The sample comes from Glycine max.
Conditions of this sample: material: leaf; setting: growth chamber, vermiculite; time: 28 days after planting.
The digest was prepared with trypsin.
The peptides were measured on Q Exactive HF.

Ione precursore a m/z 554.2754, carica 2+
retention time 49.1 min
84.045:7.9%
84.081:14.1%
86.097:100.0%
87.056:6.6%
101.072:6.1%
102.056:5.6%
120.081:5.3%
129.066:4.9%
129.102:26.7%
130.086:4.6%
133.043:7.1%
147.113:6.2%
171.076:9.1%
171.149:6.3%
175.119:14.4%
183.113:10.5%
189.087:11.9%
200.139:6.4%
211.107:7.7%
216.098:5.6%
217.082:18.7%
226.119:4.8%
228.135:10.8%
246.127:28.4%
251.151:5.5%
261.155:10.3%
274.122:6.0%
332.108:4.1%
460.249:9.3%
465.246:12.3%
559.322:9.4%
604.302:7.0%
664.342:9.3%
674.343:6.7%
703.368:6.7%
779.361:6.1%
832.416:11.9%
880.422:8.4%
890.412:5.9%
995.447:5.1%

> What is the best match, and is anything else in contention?
INTDAQGFNK
Certainty: near certain, 99%

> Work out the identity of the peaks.
147.113 y(1) +K
261.155 y(2) +N
465.246 y(4) +GF
664.342 y(6) +AQ
779.361 y(7) +D
880.422 y(8) +T
228.135 b(2) +IN
129.102 y(1)-H2O
130.086 y(1)-NH3
211.107 b(2)-NH3
200.139 a(2)
189.087 internal TD-CO
216.098 internal NT
217.082 internal TD
84.045 Q-NH3 immonium
84.081 K-NH3 immonium
86.097 L/I immonium
87.056 N immonium
101.072 Q immonium
120.081 F immonium

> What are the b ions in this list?
b2.

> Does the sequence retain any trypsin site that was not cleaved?
None.

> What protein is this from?
GDSL esterase/lipase APG (LOC100793645, I1KV03), residues 254 to 263 (shared; other genes: 3).

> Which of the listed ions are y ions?
y1, y2, y4, y6, y7 and y8.